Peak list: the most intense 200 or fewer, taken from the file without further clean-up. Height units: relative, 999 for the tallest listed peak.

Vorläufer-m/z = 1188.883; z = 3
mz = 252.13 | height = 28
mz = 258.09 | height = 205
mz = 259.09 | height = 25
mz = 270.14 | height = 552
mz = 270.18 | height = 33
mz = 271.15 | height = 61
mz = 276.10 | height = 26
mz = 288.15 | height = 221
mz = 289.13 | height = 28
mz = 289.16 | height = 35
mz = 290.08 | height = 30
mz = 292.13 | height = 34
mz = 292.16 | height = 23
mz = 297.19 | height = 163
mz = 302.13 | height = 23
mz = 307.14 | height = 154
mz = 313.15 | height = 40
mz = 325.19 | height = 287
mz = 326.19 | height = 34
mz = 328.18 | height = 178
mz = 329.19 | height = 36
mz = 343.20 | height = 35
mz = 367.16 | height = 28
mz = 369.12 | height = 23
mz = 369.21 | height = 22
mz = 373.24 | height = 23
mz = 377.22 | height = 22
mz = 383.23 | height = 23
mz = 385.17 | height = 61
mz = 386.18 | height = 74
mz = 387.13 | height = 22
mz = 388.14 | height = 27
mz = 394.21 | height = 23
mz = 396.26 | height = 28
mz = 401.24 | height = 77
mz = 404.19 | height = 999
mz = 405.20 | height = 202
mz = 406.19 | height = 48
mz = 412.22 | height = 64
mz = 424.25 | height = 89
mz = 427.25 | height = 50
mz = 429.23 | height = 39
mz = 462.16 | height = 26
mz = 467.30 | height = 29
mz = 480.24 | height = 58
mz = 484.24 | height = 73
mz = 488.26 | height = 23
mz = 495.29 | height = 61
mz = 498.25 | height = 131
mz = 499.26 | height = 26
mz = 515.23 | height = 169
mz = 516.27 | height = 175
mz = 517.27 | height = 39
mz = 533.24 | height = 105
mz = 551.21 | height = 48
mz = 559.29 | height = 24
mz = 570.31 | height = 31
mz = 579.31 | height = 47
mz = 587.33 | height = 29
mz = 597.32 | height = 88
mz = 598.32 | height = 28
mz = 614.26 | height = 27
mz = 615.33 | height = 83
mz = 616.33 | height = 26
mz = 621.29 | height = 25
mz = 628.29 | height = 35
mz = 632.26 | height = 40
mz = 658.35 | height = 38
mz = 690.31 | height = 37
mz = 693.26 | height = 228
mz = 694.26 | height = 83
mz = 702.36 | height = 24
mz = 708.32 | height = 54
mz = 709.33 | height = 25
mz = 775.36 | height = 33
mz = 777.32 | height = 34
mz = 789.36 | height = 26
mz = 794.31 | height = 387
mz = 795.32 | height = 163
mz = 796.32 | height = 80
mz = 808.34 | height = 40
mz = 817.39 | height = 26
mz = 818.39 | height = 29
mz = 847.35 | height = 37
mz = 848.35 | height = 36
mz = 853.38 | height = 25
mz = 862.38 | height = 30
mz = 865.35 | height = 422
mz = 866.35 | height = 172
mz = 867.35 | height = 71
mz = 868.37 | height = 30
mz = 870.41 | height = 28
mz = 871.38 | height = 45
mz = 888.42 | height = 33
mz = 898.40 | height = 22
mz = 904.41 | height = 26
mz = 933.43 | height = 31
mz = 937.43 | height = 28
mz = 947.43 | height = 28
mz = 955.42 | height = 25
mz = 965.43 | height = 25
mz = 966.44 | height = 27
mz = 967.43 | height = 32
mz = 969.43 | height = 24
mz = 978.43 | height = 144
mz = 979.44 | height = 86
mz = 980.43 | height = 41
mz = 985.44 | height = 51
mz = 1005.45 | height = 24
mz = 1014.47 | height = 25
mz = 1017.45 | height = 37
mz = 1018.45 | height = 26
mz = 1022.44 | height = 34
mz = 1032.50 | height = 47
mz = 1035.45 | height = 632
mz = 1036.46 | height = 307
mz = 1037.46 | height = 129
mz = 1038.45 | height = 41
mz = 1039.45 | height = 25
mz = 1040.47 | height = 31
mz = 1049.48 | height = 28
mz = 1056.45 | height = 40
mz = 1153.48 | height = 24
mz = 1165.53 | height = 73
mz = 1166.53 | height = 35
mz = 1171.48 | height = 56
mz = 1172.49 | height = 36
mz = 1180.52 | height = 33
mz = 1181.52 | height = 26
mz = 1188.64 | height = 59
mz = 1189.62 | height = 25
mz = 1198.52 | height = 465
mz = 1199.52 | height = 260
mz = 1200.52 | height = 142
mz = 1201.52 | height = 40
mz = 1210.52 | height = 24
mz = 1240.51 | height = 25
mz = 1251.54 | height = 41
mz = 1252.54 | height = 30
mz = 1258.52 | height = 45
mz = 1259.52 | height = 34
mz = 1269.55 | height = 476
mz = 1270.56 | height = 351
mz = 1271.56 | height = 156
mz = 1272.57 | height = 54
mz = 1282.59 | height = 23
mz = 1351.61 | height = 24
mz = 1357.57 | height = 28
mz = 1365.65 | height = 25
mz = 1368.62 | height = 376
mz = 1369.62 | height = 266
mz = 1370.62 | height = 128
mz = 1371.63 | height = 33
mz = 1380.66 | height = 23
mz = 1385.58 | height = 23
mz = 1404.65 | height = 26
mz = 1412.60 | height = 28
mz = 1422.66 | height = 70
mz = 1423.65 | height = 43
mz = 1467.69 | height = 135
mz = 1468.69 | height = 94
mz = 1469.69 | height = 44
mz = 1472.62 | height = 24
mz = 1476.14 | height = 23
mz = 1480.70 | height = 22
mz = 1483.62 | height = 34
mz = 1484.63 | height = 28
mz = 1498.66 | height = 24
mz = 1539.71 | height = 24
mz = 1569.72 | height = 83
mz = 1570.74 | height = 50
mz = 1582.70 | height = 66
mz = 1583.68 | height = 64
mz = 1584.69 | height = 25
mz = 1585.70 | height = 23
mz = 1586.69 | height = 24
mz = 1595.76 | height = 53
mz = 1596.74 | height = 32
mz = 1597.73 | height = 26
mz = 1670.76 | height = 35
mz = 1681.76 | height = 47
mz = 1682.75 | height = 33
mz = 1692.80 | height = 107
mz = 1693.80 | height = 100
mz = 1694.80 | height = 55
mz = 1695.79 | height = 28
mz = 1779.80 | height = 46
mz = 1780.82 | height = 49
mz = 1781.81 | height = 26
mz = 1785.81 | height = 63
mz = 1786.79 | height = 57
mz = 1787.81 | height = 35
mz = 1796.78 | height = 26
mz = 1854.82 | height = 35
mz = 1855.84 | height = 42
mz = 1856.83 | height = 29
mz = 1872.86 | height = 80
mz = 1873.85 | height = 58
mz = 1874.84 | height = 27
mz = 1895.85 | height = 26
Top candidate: STVLDVSDANYKEFTDSPGAVVAYGLATC(+57.02)EPC(+57.02)K
Confidence: 0.99
Order not shown by the fragments: S1-V3, N10-Y11, K12-E13, T15-D16, G19-A20, C32-K33
Matched peaks: y2 at 307.14, y3 at 404.19, y4 at 533.24, y5 at 693.26, y6 at 794.31, y7 at 865.35, y8 at 978.43, y9 at 1035.45, y10 at 1198.52, y11 at 1269.55, y12 at 1368.62, y13 at 1467.69, y15 at 1595.76, y16 at 1692.80, y29^2 at 1582.70, b3 at 288.15, b4 at 401.24, b5 at 516.27, b6 at 615.33, b7 at 702.36, b8 at 817.39, b9 at 888.42, b11 at 1165.53, b13 at 1422.66, b14 at 1569.72, b16 at 1785.81, b17 at 1872.86, b18^2 at 985.44, b20^2 at 1049.48, y2-H2O at 289.13, y3-H2O at 386.18, y4-H2O at 515.23, y9-H2O at 1017.45, y10-H2O at 1180.52, y11-H2O at 1251.54, b3-H2O at 270.14, b4-H2O at 383.23, b5-H2O at 498.25, b6-H2O at 597.32, b9-H2O at 870.41, b13-H2O at 1404.65, b17-H2O at 1854.82, b19-NH3^2 at 1005.45, b20-H2O^2 at 1040.47, a4 at 373.24, a6 at 587.33, int PC(+57.02) at 258.09, int AVV at 270.18, int C(+57.02)E at 290.08, int AYG at 292.13, int YK at 292.16, int DVS at 302.13, int SPGA at 313.15, int PGAV at 325.19, int VLD at 328.18, int GLAT at 343.20, int C(+57.02)EP-H2O at 369.12, int C(+57.02)EP at 387.13, int SDAN at 388.14, int PGAVV at 424.25, int VLDV at 427.25, int TVLD at 429.23, int ATC(+57.02)E at 462.16, int PGAVVA at 495.29, int PC(+57.02)+i at 259.09, b3-H2O+i at 271.15, b3+i at 289.16, int PGAV+i at 326.19, int VLD+i at 329.19, y3+i at 405.20, b5-H2O+i at 499.26, b5+i at 517.27, b6-H2O+i at 598.32, b6+i at 616.33, y5+i at 694.26, y6+i at 795.32, y6+2i at 796.32, y7+i at 866.35, y7+2i at 867.35, y8+i at 979.44, y8+2i at 980.43, y9-H2O+i at 1018.45, y9+i at 1036.46, y9+2i at 1037.46, y9+3i at 1038.45, b11+i at 1166.53, y10-H2O+i at 1181.52, y10+i at 1199.52, y10+2i at 1200.52, y10+3i at 1201.52, y11-H2O+i at 1252.54, y11+i at 1270.56, y11+2i at 1271.56, y11+3i at 1272.57, y12+i at 1369.62, y12+2i at 1370.62, y12+3i at 1371.63, y13+i at 1468.69, y13+2i at 1469.69, y16+i at 1693.80, y16+2i at 1694.80, y16+3i at 1695.79, b17+i at 1873.85

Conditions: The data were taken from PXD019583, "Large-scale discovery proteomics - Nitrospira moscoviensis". Origin (species): Nitrospira moscoviensis. Recorded for this sample: run type: fraction series; strain: M-1; genome: NZ_CP011801.1; material: cells; medium: NOB mineral salts medium with nitrite; setting: membrane bioreactor, steady state; extract: soluble protein fraction, high pH reversed-phase fractionated; fraction: high pH fraction 6. The protease used was trypsin. The measurements were made on Q Exactive.